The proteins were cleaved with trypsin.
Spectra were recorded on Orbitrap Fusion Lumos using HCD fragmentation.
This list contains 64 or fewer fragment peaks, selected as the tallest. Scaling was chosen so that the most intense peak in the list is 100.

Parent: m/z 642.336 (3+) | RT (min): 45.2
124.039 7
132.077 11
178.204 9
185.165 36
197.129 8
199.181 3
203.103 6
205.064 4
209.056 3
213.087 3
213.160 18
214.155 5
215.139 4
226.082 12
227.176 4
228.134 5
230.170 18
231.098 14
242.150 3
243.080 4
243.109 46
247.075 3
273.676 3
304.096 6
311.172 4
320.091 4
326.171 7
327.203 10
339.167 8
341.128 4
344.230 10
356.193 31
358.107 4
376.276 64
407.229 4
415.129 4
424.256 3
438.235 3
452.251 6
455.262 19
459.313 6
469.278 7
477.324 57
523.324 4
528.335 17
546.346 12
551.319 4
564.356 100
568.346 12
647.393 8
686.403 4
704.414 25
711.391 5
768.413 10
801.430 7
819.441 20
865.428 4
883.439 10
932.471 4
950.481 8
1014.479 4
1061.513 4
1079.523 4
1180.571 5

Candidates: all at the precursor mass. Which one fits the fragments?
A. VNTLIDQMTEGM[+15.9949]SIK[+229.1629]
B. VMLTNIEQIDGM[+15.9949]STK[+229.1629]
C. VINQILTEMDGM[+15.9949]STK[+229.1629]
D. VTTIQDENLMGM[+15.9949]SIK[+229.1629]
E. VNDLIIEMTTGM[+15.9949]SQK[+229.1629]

Candidate C. The matched b and y ions number 1 for A, 8 for B, 11 for C, 1 for D and 1 for E.

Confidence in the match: 99%
Assignments: y1 at 376.276, y2 at 477.324, y3 at 564.356, y4 at 711.391, y5 at 768.413, y6 at 883.439, y7 at 1014.479, b2 at 213.160, b3 at 327.203, b4 at 455.262, b5 at 568.346, y2-H2O at 459.313, y3-H2O at 546.346, y3-H2O++ at 273.676, y4-CH4SO at 647.393, y5-CH4SO at 704.414, y6-CH4SO at 819.441, y6-H2O at 865.428, y7-CH4SO at 950.481, y8-CH4SO at 1079.523, y9-CH4SO at 1180.571, b4-NH3 at 438.235, b5-NH3 at 551.319, a2 at 185.165, internal LT-H2O at 197.129, internal IL-CO at 199.181, internal TE-CO at 203.103, internal GM[+15.9949] at 205.064, internal TE-H2O at 213.087, internal QI-CO at 214.155, internal LT at 215.139, internal IL at 227.176, internal IN at 228.134, internal TE at 231.098, internal QI at 242.150, internal NQ at 243.109, internal MD at 247.075, internal MDG at 304.096, internal DGM[+15.9949] at 320.091, internal INQ at 356.193, internal INQI at 469.278, tag ion at 230.170